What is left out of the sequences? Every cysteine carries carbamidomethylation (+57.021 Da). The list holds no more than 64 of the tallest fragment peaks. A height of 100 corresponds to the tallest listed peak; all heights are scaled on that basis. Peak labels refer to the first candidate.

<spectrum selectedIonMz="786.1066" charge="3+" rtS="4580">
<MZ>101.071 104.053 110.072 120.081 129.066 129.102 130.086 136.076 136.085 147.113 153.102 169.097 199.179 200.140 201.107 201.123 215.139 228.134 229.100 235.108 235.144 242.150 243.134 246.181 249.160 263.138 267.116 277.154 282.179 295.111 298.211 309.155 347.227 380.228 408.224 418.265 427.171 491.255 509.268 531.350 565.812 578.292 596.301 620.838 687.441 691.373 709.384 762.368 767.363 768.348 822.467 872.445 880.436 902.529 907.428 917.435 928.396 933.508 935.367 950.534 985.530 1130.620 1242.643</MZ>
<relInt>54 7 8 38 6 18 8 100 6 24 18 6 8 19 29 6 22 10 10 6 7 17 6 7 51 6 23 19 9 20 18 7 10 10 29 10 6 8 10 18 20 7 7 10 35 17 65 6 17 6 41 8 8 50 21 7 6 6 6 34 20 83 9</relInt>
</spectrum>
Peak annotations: 101.071 Imm-Q, 104.053 Imm-M, 129.102 y1-H2O, 130.086 y1-NH3, 136.076 Imm-Y, 147.113 y1, 201.107 int(PM-CO), 201.123 y4-NH3++, 229.100 int(PM), 242.150 int(IQ), 246.181 y2, 249.160 a2, 277.154 b2, 309.155 int(PPN), 347.227 y3, 408.224 int(PPNV), 418.265 y4, 509.268 int(PPNVT), 531.350 y5, 565.812 y11++, 596.301 int(PPNVTS), 620.838 y12-H2O++, 687.441 y7, 872.445 b8, 902.529 y9, 985.530 b9, 1130.620 y11
Proposed sequence: YLPPNVTSLIQPMSQGVLATVK, 0.99
Mods: none; Theoretical neutral mass: 2355.2872 Da; Precursor error: +4.6 ppm; Share of listed intensity explained: 56%; Bond coverage: 11 of 21; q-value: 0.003; Protein: Tigger transposable element-derived protein 2 (TIGD2, Q4W5G0); Order not shown by the fragments: Y1-L2, P3-S8, I10-Q11, P12-M13, S14-Q15, G16-V17

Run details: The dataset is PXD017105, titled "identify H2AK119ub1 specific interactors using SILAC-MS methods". Sample: Homo sapiens. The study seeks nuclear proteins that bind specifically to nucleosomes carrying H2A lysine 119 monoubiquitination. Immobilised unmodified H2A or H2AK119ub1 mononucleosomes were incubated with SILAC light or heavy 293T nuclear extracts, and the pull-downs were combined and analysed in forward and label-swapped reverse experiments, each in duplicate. Recorded for this sample: strain: HEK293T; material: nuclear extract pull-down; extract: mononucleosome pull-down, in-gel digest; bait: H2AK119ub1 mononucleosome and unmodified H2A mononucleosome mixed. The peptides result from digestion with trypsin. Instrument: Q Exactive; fragmentation: HCD.